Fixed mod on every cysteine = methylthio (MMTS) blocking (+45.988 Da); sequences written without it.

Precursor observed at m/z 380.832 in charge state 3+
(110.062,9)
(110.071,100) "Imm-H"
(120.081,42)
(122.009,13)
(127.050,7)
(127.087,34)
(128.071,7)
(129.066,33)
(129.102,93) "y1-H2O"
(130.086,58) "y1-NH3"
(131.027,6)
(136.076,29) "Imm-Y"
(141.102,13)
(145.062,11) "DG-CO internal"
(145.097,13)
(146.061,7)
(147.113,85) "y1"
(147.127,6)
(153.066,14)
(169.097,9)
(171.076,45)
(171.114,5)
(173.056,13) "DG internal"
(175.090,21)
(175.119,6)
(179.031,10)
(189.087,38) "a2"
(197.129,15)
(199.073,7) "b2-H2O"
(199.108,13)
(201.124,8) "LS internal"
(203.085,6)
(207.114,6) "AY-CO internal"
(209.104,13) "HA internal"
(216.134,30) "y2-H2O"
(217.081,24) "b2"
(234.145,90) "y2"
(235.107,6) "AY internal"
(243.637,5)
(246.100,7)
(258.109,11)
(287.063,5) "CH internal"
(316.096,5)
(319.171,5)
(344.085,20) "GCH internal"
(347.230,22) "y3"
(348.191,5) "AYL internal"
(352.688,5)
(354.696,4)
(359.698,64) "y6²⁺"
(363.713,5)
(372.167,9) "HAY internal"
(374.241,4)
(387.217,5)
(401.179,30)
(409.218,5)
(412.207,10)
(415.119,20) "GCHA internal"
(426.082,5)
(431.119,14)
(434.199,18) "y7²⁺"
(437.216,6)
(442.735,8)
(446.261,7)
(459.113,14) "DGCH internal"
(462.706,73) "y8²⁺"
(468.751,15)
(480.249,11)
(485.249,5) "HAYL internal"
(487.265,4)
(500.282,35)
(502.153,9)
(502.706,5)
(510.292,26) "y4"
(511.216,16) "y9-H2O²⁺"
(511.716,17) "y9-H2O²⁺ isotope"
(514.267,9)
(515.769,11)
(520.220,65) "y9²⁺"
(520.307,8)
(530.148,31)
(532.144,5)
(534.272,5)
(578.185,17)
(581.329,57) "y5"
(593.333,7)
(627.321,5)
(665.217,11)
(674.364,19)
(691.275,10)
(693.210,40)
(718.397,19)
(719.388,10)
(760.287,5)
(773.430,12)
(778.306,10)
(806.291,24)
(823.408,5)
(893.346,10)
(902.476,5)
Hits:
  TDGCHAYLSK	very high, 99%
Chemical formula: C47H73N13O16S2 | Calculated monoisotopic mass: 1139.4740 Da | Explained intensity: 56% | Bonds covered: 9 of 9 | From protein: Adenylyl cyclase-associated protein 1 (Cap1, Q08163) | Location: 412-421 | Species: Rattus norvegicus | Observed mass: 1139.474 Da | Stretches of unproven order: none

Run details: The sample was taken from Rattus norvegicus. Sample details: strain: BXH6 recombinant inbred; material: liver; genotype: Tuft1 nonsense mutant. Peptides were generated by digestion with trypsin. The instrument was Orbitrap Exploris 480, and the fragmentation method was HCD.